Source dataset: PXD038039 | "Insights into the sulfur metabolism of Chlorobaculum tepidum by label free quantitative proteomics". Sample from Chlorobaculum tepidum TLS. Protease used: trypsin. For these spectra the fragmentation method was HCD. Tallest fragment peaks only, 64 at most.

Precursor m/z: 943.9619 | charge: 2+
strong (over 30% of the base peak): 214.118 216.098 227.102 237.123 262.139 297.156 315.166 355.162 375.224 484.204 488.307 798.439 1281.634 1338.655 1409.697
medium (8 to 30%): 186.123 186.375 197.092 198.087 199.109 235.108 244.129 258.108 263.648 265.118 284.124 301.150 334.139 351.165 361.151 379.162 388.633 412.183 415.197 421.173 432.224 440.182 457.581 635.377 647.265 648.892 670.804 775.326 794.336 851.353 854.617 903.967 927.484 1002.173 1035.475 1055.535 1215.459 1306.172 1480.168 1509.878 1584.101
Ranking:
1. VNTYAGPEQEYFLIDK (confidence 0.99)
PTMs: none; Formula: C87H127N19O28; Theoretical neutral mass: 1885.9098 Da; Error: -0.3 ppm; Backbone bonds with an ion: 12 of 15; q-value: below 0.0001; Protein match: Glutamine synthetase (glnA, Q8KCK4); Position in protein: 195-210; Order not fixed by the main ion series: V1-N2, P7-E8, D15-K16
Fragment ions: 186.123 a2, 197.092 b2-NH3, 198.087 int NT-H2O, 199.109 int PE-CO, 214.118 b2, 216.098 int NT, 227.102 int PE, 235.108 int YA, 237.123 int TY-CO, 244.129 y2-H2O, 258.108 int EQ, 262.139 y2, 265.118 int TY, 284.124 int GPE, 297.156 b3-H2O, 315.166 b3, 355.162 int PEQ, 361.151 int NTY-H2O, 375.224 y3, 379.162 int NTY, 412.183 int GPEQ, 421.173 int QEY, 440.182 int EYF, 484.204 int PEQE, 488.307 y4, 635.377 y5, 647.265 int PEQEY, 794.336 int PEQEYF, 798.439 y6, 927.484 y7, 1055.535 y8, 1281.634 y10, 1338.655 y11, 1409.697 y12